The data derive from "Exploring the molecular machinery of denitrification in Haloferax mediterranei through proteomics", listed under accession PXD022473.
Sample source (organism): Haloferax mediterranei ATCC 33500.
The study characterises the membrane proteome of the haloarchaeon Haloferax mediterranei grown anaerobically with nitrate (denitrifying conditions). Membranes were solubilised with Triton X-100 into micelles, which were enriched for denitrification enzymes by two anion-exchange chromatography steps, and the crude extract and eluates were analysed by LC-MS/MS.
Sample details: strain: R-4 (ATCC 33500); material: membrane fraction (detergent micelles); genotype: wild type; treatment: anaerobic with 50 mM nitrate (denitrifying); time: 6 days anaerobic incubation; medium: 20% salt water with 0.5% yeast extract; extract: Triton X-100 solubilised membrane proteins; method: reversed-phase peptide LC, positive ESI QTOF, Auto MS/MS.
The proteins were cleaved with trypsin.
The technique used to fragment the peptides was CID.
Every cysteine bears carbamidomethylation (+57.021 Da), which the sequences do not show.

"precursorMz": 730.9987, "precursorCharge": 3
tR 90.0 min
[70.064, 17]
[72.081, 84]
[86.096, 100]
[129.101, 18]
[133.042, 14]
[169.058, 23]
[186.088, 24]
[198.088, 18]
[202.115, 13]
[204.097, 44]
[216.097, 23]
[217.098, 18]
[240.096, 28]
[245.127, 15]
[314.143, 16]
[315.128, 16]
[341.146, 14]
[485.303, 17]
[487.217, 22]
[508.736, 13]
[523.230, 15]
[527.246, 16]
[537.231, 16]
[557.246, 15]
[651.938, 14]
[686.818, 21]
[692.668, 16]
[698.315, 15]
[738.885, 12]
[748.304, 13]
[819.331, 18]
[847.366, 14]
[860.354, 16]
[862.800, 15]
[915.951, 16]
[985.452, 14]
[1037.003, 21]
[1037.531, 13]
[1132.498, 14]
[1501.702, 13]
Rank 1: TPEQAMSDLASQLEQTEQNA [toss-up, 60%]; another sequence or form [toss-up, 40%]
Observed mass: 2189.974 Da
Labelled peaks:
immonium P	70.064
immonium L/I	86.096
y2-H2O	186.088
y2	204.097
y3-NH3	315.128
internal QTEQ	487.217
b5	527.246
b8	860.354
b14	1501.702